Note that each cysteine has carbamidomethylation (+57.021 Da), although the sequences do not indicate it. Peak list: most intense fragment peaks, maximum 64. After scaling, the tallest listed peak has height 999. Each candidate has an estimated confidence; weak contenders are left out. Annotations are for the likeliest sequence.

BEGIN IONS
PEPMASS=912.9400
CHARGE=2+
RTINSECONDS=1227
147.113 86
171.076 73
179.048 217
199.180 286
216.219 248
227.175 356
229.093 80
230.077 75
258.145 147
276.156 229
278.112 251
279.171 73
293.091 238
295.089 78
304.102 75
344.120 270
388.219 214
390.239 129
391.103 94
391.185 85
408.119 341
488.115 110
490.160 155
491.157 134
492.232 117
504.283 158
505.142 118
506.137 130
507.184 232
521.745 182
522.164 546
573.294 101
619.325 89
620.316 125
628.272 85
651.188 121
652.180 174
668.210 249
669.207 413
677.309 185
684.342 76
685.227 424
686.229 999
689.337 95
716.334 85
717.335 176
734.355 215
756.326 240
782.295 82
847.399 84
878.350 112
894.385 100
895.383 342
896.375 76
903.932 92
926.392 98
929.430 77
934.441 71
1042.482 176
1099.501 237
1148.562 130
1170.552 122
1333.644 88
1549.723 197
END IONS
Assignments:
y1	147.11
y2-H2O	258.15
y2	276.16
y3	391.19
y4	492.23
y6	677.31
b8	684.34
b9	847.40
precursor-H2O++	903.93
b10	934.44
b12	1148.56
b14	1333.64
b16	1549.72
Interpretation: ARGGEAAAYSTLGQTDEK - 90%
Modifications: none; Theoretical neutral mass: 1823.8650 Da; Protein match: Secretogranin-1 (CHGB, P23389); Residues: 392-409; Observed mass: 1823.865 Da; Order taken from the database: A1-A8, T11-L12, G13-Q14

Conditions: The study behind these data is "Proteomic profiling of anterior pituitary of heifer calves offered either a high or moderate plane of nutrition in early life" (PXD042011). The biological source of the sample is Bos taurus. The study asks how an enhanced plane of nutrition in early life affects the anterior pituitary proteome of heifer calves. Calves were fed a high or moderate plane of nutrition from 3 to 21 weeks of age. Anterior pituitary tissue was then harvested for label-free proteomics. Sample conditions: material: anterior pituitary; treatment: high plane of nutrition; time: 21 weeks of age. Protein cleavage by trypsin. MS/MS on Q Exactive HF, fragmentation by HCD.